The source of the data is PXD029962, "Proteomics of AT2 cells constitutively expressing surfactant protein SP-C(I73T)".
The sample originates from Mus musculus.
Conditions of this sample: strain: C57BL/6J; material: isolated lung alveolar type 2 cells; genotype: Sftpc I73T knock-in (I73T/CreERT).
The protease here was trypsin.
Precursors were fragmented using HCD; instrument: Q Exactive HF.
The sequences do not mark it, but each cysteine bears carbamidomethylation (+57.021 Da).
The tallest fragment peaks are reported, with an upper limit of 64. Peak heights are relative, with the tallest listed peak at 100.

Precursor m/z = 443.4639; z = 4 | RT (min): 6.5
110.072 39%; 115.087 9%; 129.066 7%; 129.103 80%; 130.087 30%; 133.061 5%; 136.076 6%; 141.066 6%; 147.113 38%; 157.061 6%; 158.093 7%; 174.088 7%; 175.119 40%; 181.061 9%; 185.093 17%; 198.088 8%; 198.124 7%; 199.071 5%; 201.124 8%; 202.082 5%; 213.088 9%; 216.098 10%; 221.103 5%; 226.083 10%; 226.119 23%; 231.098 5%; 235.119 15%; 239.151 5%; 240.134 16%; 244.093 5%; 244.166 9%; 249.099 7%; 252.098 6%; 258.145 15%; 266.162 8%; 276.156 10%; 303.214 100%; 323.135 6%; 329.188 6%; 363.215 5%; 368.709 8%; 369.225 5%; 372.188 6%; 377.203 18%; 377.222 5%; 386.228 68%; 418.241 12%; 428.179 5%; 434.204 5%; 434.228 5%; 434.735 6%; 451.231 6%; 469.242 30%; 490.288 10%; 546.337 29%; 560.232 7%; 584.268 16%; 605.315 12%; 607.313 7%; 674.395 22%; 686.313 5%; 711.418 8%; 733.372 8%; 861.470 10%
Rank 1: QSTENADQDAPHKTTK
Assignment confidence: highly likely
PTMs: none | Calculated monoisotopic mass: 1769.8180 Da | Mass error: +4.8 ppm | Share of listed intensity explained: 25% | Bonds covered: 4 of 15 | Protein match: Protein O-mannosyl-transferase TMTC3 (Tmtc3, Q8BRH0) | Position in protein: 879-894 | Protein's organism: Mus musculus | Order taken from the database: Q1-S2, T3-N5, A6-A10, P11-T15
Ions assigned:
110.072 39% "immonium H"; 115.087 9% "unknown"; 129.066 7% "unknown"; 129.103 80% "y1-H2O"; 130.087 30% "y1-NH3"; 133.061 5% "unknown"; 136.076 6% "unknown"; 141.066 6% "unknown"; 147.113 38% "y1"; 157.061 6% "unknown"; 158.093 7% "unknown"; 174.088 7% "unknown"; 175.119 40% "unknown"; 181.061 9% "unknown"; 185.093 17% "unknown"; 198.088 8% "b2-H2O"; 198.124 7% "unknown"; 199.071 5% "b2-NH3"; 201.124 8% "unknown"; 202.082 5% "unknown"; 213.088 9% "unknown"; 216.098 10% "b2"; 221.103 5% "unknown"; 226.083 10% "unknown"; 226.119 23% "unknown"; 231.098 5% "unknown"; 235.119 15% "unknown"; 239.151 5% "unknown"; 240.134 16% "unknown"; 244.093 5% "unknown"; 244.166 9% "unknown"; 249.099 7% "unknown"; 252.098 6% "unknown"; 258.145 15% "unknown"; 266.162 8% "unknown"; 276.156 10% "unknown"; 303.214 100% "unknown"; 323.135 6% "unknown"; 329.188 6% "unknown"; 363.215 5% "unknown"; 368.709 8% "unknown"; 369.225 5% "unknown"; 372.188 6% "unknown"; 377.203 18% "unknown"; 377.222 5% "unknown"; 386.228 68% "unknown"; 418.241 12% "unknown"; 428.179 5% "b4-H2O"; 434.204 5% "unknown"; 434.228 5% "unknown"; 434.735 6% "unknown"; 451.231 6% "unknown"; 469.242 30% "unknown"; 490.288 10% "unknown"; 546.337 29% "unknown"; 560.232 7% "b5"; 584.268 16% "unknown"; 605.315 12% "unknown"; 607.313 7% "unknown"; 674.395 22% "unknown"; 686.313 5% "unknown"; 711.418 8% "y6"; 733.372 8% "unknown"; 861.470 10% "unknown"